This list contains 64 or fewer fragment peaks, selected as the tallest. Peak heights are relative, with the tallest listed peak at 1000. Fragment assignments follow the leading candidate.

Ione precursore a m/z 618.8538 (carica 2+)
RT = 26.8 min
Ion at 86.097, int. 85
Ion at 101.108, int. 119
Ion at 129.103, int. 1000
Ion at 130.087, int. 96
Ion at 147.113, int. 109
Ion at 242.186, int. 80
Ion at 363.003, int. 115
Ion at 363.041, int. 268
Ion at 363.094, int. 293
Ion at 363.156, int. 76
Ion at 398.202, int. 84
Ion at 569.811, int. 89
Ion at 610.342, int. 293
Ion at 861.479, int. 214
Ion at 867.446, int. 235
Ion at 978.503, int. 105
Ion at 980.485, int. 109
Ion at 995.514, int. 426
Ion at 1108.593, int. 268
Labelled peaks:
mz,ion
147.11,y1
867.45,y7
995.51,y8
1108.59,y9
242.19,b2
861.48,b7
129.10,y1-H2O
130.09,y1-NH3
101.11,a1
610.34,parent-NH3^2+
86.10,immonium L/I
Suggested sequence: KLQLQLDQTK with a sodium ion in place of a proton (+21.982 Da) (unlocalised), fairly confident, 90%
From protein: PH domain-containing protein DDB_G0275795 (DDB_G0275795, Q1ZXL0)
Position in protein: 517-526
Organism: Dictyostelium discoideum

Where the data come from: Sample origin: Dictyostelium discoideum. enzyme=trypsin. Data were collected with HCD fragmentation on Q Exactive.